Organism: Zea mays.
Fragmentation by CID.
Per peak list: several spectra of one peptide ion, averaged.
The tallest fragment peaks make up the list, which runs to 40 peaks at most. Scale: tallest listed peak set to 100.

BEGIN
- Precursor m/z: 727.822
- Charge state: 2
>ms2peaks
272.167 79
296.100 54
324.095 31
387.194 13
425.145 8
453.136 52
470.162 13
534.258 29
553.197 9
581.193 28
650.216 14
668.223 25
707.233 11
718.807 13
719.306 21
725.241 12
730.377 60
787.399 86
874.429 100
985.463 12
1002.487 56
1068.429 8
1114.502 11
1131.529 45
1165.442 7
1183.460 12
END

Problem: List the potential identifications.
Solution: {"C[Carbamidomethyl]YEQSGPVFDPR": "99%"}

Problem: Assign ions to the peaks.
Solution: 272.167 y2 | 296.100 a2 | 324.095 b2 | 387.194 y3 | 425.145 a3 | 453.136 b3 | 534.258 y4 | 553.197 a4 | 581.193 b4 | 650.216 b5-H2O | 668.223 b5 | 707.233 b6-H2O | 718.807 prec-H2O^2+ | 719.306 prec-NH3^2+ | 725.241 b6 | 730.377 y6 | 787.399 y7 | 874.429 y8 | 985.463 y9-NH3 | 1002.487 y9 | 1068.429 b9 | 1114.502 y10-NH3 | 1131.529 y10 | 1165.442 b10-H2O | 1183.460 b10

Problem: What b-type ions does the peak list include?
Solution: b2, b3, b4, b5, b6, b9 and b10.

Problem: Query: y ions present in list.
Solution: y2, y3, y4, y6, y7, y8, y9 and y10.

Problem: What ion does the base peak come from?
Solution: The peak at m/z 874.429 comes from y8, that is, the last 8 residues (SGPVFDPR), charge 1+.